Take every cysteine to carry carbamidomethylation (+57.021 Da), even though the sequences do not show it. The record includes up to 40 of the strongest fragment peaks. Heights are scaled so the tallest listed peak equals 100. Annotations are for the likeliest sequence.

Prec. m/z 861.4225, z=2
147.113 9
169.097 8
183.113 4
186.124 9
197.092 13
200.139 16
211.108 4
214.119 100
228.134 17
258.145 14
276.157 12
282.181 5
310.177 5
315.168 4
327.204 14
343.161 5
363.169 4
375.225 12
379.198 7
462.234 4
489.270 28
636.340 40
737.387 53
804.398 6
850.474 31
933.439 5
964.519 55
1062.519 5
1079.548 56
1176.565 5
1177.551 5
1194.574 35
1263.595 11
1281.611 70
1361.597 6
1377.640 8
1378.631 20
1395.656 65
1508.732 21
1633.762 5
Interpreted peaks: 147.11 = y1 +K; 276.16 = y2 +E; 375.23 = y3 +V; 489.27 = y4 +N; 636.34 = y5 +F; 737.39 = y6 +T; 850.47 = y7 +L; 964.52 = y8 +N; 1079.55 = y9 +N[Deamidated]; 1194.57 = y10 +D; 1281.61 = y11 +S; 1395.66 = y12 +N; 1508.73 = y13 +L; 214.12 = b2 +VN; 327.20 = b3 +L; 258.15 = y2-H2O; 1062.52 = y9-NH3; 1176.57 = y10-H2O; 1177.55 = y10-NH3; 1263.60 = y11-H2O; 1377.64 = y12-H2O; 1378.63 = y12-NH3; 197.09 = b2-NH3; 310.18 = b3-NH3; 186.12 = a2; 200.14 = internal NL-CO; 228.13 = internal NL; 315.17 = internal LNS; 343.16 = internal N[Deamidated]NL; 363.17 = internal TFN; 462.23 = internal TFNV
Best candidate: VNLNSDN[Deamidated]NLTFNVEK
Confidence: good, 85%
Not ruled out: VNLNSDNN[Deamidated]LTFNVEK (speculative, 15%)
Calculated mass: 1720.8268 Da
Precursor error: +2.1 ppm
Explained intensity: 94%
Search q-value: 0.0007
Protein match: Chaperone protein ClpB (clpB, Q99VB5)
Stretches of unproven order: V1-N2

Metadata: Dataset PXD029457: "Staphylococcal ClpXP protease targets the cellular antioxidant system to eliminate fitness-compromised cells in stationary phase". The sample under study is from Staphylococcus aureus. The study asks how Staphylococcus aureus maintains population fitness in stationary phase after growth with excess glucose, proposing that acetate-induced protein damage triggers ClpXP-dependent cell death by degrading antioxidant capacity. Proteomes of a clpP mutant and wild type were compared in stationary phase, with three biological replicates per group. Proteolysis: trypsin. The peptides were measured on Orbitrap Fusion Lumos.